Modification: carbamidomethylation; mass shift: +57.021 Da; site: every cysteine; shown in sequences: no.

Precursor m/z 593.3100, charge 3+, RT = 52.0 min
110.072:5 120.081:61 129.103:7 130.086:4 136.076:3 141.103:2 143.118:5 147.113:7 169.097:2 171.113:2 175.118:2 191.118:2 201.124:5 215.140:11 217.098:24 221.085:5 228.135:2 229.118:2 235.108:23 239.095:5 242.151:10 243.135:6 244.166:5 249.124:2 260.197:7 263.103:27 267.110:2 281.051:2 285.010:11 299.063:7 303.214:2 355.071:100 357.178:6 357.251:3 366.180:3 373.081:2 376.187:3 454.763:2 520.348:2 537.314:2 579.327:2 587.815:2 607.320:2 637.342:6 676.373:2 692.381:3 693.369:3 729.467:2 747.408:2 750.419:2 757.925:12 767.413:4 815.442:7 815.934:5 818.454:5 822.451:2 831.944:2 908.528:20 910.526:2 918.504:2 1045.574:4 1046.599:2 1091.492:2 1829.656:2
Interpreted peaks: y1 = 147.113, y2 = 260.197, y4 = 520.348, y7 = 908.528, y7^2 = 454.763, y8 = 1045.574, y9^2 = 587.815, y10^2 = 637.342, y13^2 = 815.934, b2 = 263.103, b3 = 376.187, y1-H2O = 129.103, y1-NH3 = 130.086, y11-NH3^2 = 693.369, a2 = 235.108, VEH internal = 366.180, immonium H = 110.072, immonium F = 120.081, immonium Y = 136.076
Candidate: FDLQ(+0.98)VEHPYQFLLK - 85%; else FDLQVEHPYQFLLK as its M+1 isotope - 15%
The 1 Da shift has two readings: isotope or deamidation.
Modifications: deamidation on Q4
Calculated mass: 1776.9087 Da
Error: -0.3 ppm
Intensity explained: 40%
Taxon: Homo sapiens

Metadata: The sample was sourced from Homo sapiens. Digested with trypsin. Ion dissociation was performed by HCD.